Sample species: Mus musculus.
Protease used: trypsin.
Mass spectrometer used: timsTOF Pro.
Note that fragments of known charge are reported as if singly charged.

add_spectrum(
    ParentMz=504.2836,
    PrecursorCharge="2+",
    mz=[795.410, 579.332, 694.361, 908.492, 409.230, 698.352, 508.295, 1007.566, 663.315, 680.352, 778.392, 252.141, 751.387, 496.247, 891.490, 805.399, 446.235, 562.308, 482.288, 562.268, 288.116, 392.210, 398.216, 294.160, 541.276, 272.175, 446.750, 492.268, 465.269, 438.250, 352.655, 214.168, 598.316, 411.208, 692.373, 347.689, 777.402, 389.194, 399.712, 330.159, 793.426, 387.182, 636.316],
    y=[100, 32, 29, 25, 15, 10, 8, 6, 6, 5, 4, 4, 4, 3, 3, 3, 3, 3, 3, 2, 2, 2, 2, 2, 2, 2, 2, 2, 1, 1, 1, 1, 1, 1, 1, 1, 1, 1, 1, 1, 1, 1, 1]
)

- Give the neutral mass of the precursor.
  1006.553 Da, found by subtracting 1.00728 from the m/z and multiplying the difference by 2.

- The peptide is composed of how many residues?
  The peptide has 9 residues.

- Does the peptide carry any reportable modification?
  None to report.

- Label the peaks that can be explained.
  272.175  y(2) +RP
409.230  y(3) +H
508.295  y(4) +V
579.332  y(5) +A
694.361  y(6) +D
347.689  y(6) 2+
795.410  y(7) +T
398.216  y(7) 2+
908.492  y(8) +I
446.750  b(8) 2+
392.210  y(3)-NH3
562.308  y(5)-NH3
777.402  y(7)-H2O
778.392  y(7)-NH3
446.235  y(8)-NH3 2+
1007.566  p

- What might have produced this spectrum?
  VITDAVHRP
Estimated probability: 99%

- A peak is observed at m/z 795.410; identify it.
  Ion y(7) is the peak at m/z 795.410: the last 7 residues (TDAVHRP), charge 1+.

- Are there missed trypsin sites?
  Zero missed sites.

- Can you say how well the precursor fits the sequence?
  The theoretical value, m/z 504.2853, yields a relative error of -3.3 ppm.

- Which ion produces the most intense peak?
  m/z 795.410 = y(7); the last 7 residues (TDAVHRP), charge 1+.